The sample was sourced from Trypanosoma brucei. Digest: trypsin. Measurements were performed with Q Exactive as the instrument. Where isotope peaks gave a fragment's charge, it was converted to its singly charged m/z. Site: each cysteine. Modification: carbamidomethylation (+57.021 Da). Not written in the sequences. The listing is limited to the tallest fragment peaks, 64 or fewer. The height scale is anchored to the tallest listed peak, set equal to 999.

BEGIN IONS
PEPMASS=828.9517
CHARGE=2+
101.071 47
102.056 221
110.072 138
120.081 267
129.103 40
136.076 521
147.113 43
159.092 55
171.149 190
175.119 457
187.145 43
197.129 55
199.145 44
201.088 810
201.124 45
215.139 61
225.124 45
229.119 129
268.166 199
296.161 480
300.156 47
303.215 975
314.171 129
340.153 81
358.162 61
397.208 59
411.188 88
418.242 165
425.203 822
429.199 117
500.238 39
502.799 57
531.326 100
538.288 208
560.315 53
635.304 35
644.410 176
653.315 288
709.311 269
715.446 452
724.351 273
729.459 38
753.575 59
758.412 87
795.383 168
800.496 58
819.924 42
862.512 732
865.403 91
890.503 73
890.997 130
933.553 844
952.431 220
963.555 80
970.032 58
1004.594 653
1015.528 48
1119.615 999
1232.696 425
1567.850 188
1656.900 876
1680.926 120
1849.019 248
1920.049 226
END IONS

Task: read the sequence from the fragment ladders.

The precursor sits at m/z 828.9517 with charge 2+, so the neutral mass is 1655.889 Da.

Starting from water plus a proton (19.018), the y series reads from the C-terminus:
y1 175.119: +156.101 = R
y2 303.215: +128.096 = K
y3 418.242: +115.027 = D
y4 531.326: +113.084 = L/I
y5 644.410: +113.084 = L/I
y6 715.446: +71.036 = A
y7 862.512: +147.066 = F
y8 933.553: +71.041 = A
y9 1004.594: +71.041 = A
y10 1119.615: +115.021 = D
y11 1232.696: +113.081 = L/I
Subtract the last y ion from the whole peptide (MH+): 424.20 = a gap, not read here

Here is the b series, read from the N-terminus and starting from a proton (1.007):
b? 225.124: +224.117 = a gap, not read here
b? 296.161: +71.037 = A
b? 425.203: +129.042 = E
b? 538.288: +113.085 = L/I
b? 653.315: +115.027 = D
b? 724.351: +71.036 = A
b? 795.383: +71.032 = A

Sequence with mass gaps: <gap 224.117>AELDAAFALLDKR. Leu and Ile weigh the same, so both are written L.

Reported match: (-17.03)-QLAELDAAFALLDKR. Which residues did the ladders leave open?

224.117 = (-17.03)-QL (calculated 224.116)
Peptide mass: 1655.888 Da (calculated).

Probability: 99%
What each peak is: y10+ at 1119.62, y2+ at 303.22, precursor+ at 1656.90, y8+ at 933.55, b4+ at 425.20, internal AE at 201.09, y7+ at 862.51, y9+ at 1004.59, b3+ at 296.16, y1+ at 175.12, y6+ at 715.45, y11+ at 1232.70, b6+ at 653.32, b7+ at 724.35, imm. F at 120.08, imm. E at 102.06, b5+ at 538.29, a3+ at 268.17, y5+ at 644.41, b8+ at 795.38, y3+ at 418.24, internal LAE at 314.17, internal LD at 229.12, internal AELD at 429.20, y4+ at 531.33, internal ELD-H2O at 340.15, internal ELD at 358.16, a4+ at 397.21, y9++ at 502.80, a2+ at 197.13, y10++ at 560.32, internal LDA at 300.16, imm. Q at 101.07, b2+ at 225.12, internal LD-CO at 201.12, b6-H2O+ at 635.30